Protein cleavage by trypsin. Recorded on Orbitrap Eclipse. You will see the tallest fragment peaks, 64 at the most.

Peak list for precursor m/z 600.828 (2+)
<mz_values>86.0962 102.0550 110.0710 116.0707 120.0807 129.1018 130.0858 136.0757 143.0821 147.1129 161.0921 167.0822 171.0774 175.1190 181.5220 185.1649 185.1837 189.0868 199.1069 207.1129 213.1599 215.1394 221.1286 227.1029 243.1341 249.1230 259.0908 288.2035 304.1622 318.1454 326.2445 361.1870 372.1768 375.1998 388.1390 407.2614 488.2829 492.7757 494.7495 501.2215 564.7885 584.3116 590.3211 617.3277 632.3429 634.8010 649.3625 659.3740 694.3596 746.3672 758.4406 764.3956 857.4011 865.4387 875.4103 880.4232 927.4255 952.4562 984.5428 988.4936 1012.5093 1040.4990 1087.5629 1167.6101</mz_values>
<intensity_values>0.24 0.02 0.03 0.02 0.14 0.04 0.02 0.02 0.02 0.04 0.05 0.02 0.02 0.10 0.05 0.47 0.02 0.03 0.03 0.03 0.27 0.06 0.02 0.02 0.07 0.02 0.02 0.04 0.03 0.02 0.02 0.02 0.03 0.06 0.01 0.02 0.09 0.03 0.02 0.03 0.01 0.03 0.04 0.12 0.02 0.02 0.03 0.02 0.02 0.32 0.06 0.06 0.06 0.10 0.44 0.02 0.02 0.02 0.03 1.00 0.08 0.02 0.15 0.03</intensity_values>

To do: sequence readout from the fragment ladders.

The precursor sits at m/z 600.828 with charge 2+, so the neutral mass is 1199.641 Da.

y series read C-terminus first; origin at water plus a proton (19.018):
y1 175.1190: +156.1012 = R
y2 304.1622: +129.0432 = E
y3 375.1998: +71.0376 = A
y4 488.2829: +113.0831 = L/I
y5 617.3277: +129.0448 = E
y6 746.3672: +129.0395 = E
y7 875.4103: +129.0431 = E
y8 988.4936: +113.0833 = L/I
y9 1087.5629: +99.0693 = V
Last y -> MH+ (whole peptide): 113.09 = L/I

With a proton (1.007) as the starting point, the b ladder from the N-terminus reads:
b2 213.1599: +212.1526 = perhaps L/I + V (order unknown)
b3 326.2445: +113.0846 = L/I

The spectrum is assigned to IVLEEELAER, calculated mass 1199.640 Da. Telling L from I takes more than these masses.

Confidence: 99%
Marked peaks:
988.49,y8
185.16,a2
875.41,y7
746.37,y6
213.16,b2
86.10,immonium L/I
1087.56,y9
617.33,y5
175.12,y1
488.28,y4
243.13,internal LE
375.20,y3
857.40,y7-H2O
215.14,internal LE-CO
304.16,y2
372.18,internal LEE
501.22,internal LEEE
326.24,b3
102.06,immonium E
494.75,y8 2+
259.09,internal EE
Further peaks fit a co-eluting peptide: TSFTDQNFLK/2 at m/z 600.80, with y1 147.11, b2 189.09, y5 649.36, y6 764.40, y7 865.44, y8 1012.51